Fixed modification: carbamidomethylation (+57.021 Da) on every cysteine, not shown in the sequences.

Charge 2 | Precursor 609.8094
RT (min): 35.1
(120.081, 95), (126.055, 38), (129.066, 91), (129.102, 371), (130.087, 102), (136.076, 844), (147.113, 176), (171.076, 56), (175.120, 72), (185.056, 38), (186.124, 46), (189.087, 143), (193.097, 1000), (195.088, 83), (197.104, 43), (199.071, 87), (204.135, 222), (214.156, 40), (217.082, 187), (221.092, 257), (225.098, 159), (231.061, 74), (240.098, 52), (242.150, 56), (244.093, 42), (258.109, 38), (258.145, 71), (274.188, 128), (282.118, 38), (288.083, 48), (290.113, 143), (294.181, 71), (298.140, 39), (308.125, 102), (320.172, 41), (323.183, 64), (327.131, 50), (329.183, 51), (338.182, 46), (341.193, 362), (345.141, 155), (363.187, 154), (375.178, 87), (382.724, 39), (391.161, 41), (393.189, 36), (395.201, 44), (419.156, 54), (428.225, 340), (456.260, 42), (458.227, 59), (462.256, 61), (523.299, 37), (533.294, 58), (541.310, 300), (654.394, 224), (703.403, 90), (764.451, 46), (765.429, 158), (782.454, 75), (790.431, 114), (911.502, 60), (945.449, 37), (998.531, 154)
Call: GYSEQILSHGK (confidence 0.99)
Error: +0.2 ppm | Cleavages seen: 9 of 10 | From protein: alpha-L-fucosidase (TDE_0480, Q73QG3) | Location: 63-73 | Organism: Treponema denticola | Precursor neutral mass: 1217.604 Da
Identified fragments: y(1) at 147.11, y(2) at 204.14, y(3) at 341.19, y(4) at 428.23, y(5) at 541.31, y(6) at 654.39, y(7) at 782.45, y(8) at 911.50, y(9) at 998.53, b(2) at 221.09, b(3) at 308.13, y(1)-H2O at 129.10, y(1)-NH3 at 130.09, y(2)-H2O at 186.12, y(3)-H2O at 323.18, y(5)-H2O at 523.30, y(7)-NH3 at 765.43, y(7)-H2O^2 at 382.72, b(3)-H2O at 290.11, b(4)-H2O at 419.16, a(2) at 193.10, SE-CO internal at 189.09, HG internal at 195.09, SH-CO internal at 197.10, SE-H2O internal at 199.07, QI-CO internal at 214.16, SE internal at 217.08, SH internal at 225.10, EQ-H2O internal at 240.10, QI internal at 242.15, EQ internal at 258.11, SHG internal at 282.12, LSH-H2O internal at 320.17, SEQ-H2O internal at 327.13, LSH internal at 338.18, SEQ internal at 345.14, SEQI internal at 458.23, immonium Y at 136.08
Probable second peptide in the scan: AGDDASGLAVSEK/2 at m/z 610.29, with b(2) at 129.07, b(3) at 244.09, y(3) at 363.19, y(4) at 462.26, y(5) at 533.29, y(7) at 703.40, y(8) at 790.43

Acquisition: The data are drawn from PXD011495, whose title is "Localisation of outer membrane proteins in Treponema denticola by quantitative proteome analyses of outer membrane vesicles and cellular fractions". The specimen is from Treponema denticola ATCC 35405. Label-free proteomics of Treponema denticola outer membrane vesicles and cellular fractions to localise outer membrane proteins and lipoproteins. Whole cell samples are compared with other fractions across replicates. Recorded for this sample: strain: ATCC 35405. The proteins had been digested by trypsin. Fragment spectra were generated by HCD and measured on Q Exactive.